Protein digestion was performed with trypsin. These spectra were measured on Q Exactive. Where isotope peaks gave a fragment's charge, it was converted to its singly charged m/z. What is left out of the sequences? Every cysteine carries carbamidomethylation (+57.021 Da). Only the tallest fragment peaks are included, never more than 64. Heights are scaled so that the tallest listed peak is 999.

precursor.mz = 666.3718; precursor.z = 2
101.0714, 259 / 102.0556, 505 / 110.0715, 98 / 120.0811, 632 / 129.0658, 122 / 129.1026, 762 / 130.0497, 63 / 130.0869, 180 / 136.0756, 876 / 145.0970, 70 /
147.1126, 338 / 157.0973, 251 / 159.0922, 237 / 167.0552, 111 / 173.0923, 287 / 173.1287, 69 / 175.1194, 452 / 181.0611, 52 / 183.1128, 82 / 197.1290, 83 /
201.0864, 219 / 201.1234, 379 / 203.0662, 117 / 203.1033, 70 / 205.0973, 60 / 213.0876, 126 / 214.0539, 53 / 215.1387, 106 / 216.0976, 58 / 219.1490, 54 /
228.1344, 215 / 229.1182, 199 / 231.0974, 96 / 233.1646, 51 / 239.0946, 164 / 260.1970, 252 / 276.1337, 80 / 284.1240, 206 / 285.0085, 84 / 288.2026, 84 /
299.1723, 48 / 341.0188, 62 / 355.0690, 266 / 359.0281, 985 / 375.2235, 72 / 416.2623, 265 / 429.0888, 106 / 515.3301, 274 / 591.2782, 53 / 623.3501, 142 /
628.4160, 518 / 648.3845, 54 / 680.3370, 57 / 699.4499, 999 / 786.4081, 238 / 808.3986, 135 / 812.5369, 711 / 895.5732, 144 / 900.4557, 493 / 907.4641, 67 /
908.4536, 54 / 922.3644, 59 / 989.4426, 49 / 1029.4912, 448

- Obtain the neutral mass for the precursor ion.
  Evaluating 2 × (m/z − 1.00728) gives 1330.729 Da.

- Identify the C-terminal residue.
  Arginine, i.e. R.

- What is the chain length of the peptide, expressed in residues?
  12 residues in total.

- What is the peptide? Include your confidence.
  1) GVDTM[+15.9949]LALVQLR, high, 99%

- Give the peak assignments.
  175.12 y1+ +R, 288.20 y2+ +L, 416.26 y3+ +Q, 515.33 y4+ +V, 628.42 y5+ +L, 699.45 y6+ +A, 812.54 y7+ +L, 157.10 b2+ +GV, 895.57 y8-CH4SO+, 129.10 a2+, 101.07 immonium Q

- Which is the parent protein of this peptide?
  Uncharacterized protein (Tb08.29O4.300, Q57VN5), residues 297 to 308.

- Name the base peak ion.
  m/z 699.4499 is identified as y6+, representing the last 6 residues (ALVQLR), charge 1+.

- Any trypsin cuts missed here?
  Missed cleavages: none.